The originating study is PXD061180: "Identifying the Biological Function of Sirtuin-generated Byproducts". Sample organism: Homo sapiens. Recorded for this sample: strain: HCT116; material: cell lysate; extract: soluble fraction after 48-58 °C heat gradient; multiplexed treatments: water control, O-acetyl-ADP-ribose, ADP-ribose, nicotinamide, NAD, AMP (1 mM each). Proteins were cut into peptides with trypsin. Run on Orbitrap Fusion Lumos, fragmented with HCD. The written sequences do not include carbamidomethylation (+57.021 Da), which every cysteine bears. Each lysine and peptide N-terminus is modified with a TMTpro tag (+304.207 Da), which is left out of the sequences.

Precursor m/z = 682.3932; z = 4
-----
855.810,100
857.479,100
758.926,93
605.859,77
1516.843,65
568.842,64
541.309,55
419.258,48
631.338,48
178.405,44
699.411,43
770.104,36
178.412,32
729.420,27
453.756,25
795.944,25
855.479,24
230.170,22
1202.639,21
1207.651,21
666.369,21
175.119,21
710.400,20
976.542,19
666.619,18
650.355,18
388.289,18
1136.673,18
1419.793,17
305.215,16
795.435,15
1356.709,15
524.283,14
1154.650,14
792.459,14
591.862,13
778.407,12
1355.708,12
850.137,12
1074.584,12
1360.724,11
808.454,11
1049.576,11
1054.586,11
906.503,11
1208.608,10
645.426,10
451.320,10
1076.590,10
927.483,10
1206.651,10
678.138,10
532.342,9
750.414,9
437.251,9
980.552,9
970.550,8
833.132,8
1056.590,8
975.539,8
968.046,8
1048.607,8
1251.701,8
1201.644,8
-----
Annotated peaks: 175.119 = y1 | 541.309 = y5 | 1136.673 = y7 | 568.842 = y7++ | 1251.701 = y8 | 1419.793 = y10 | 710.400 = y10++ | 1516.843 = y11 | 758.926 = y11++ | 1048.607 = y13++ | 699.411 = y13+++ | 1154.650 = y15++ | 770.104 = y15+++ | 419.258 = b1 | 631.338 = b3 | 778.407 = b4 | 605.859 = b5++ | 795.944 = b9++ | 729.420 = b11+++ | 524.283 = y5-NH3 | 750.414 = y11-NH3++ | 678.138 = precursor-NH3++++ | 792.459 = PDFK internal | 808.454 = DYKP internal | 976.542 = PPADYK internal | 305.215 = cleaved tag
Likeliest peptide: NPDFKPPADYKPPATR (prob. 99%)
Modifications: only the fixed ones; Chemical formula: C107[13C]21H199N25[15N]6O33; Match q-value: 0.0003; Termini: one end was not made by the enzyme